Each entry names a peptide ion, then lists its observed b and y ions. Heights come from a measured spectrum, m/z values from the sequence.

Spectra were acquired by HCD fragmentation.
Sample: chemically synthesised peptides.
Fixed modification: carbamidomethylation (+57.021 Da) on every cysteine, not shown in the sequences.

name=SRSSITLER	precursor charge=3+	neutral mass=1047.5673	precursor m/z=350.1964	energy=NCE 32
|M/Z|I|ion|
|:-:|:-:|:-:|
|175.119|100|y1|
|244.140|14|b2|
|304.162|59|y2|
|331.172|12|b3|
|417.246|76|y3|
|418.204|97|b4|
|518.293|80|y4|
|531.289|34|b5|
|632.336|3|b6|

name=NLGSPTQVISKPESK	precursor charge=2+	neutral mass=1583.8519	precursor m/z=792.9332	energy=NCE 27
|M/Z|I|ion|
|:-:|:-:|:-:|
|147.113|4|y1|
|228.134|58|b2|
|234.145|20|y2|
|285.156|21|b3|
|363.187|2|y3|
|372.188|42|b4|
|460.240|61|y4|
|469.241|1|b5|
|508.293|2|y9 2+|
|558.817|2|y10 2+|
|570.288|4|b6|
|588.335|12|y5|
|607.343|76|y11 2+|
|650.859|29|y12 2+|
|675.367|37|y6|
|676.364|6|b13 2+|
|679.370|95|y13 2+|
|698.347|6|b7|
|719.880|2|b14 2+|
|735.912|25|y14 2+|
|788.451|36|y7|
|797.415|12|b8|
|887.520|19|y8|
|910.499|10|b9|
|997.531|3|b10|
|1015.578|8|y9|
|1116.626|8|y10|
|1125.626|14|b11|
|1213.679|100|y11|
|1300.711|13|y12|
|1351.722|8|b13|
|1357.732|47|y13|
|1438.754|2|b14|

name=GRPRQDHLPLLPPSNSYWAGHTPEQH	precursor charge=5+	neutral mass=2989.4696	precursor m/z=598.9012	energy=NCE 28
|M/Z|I|ion|
|:-:|:-:|:-:|
|156.077|20|y1|
|214.130|1|b2|
|284.135|3|y2|
|320.842|2|b8 3+|
|353.193|10|b9 3+|
|355.688|5|b6 2+|
|374.672|1|y6 2+|
|390.888|6|b10 3+|
|403.183|1|y7 2+|
|413.178|1|y3|
|424.218|7|b7 2+|
|428.583|2|b11 3+|
|460.933|1|b12 3+|
|480.760|36|b8 2+|
|510.231|19|y4|
|529.286|7|b9 2+|
|531.741|2|y9 2+|
|537.571|2|y14 3+|
|569.922|34|y15 3+|
|585.828|79|b10 2+|
|611.278|8|y5|
|613.273|2|y10 2+|
|642.370|100|b11 2+|
|656.789|3|y11 2+|
|710.369|7|b6|
|713.810|4|y12 2+|
|729.380|3|b19 3+|
|748.337|3|y6|
|757.326|3|y13 2+|
|782.939|1|b14 2+|
|805.359|4|y7|
|805.853|15|y14 2+|
|854.379|15|y15 2+|
|876.396|4|y8|
|1062.475|3|y9|
|1225.538|1|y10|

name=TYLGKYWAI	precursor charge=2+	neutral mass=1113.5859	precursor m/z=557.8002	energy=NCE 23
|M/Z|I|ion|
|:-:|:-:|:-:|
|132.102|20|y1|
|203.139|8|y2|
|265.118|66|b2|
|378.202|11|b3|
|737.398|38|y6|
|850.482|100|y7|
|912.461|16|b7|
|983.499|27|b8|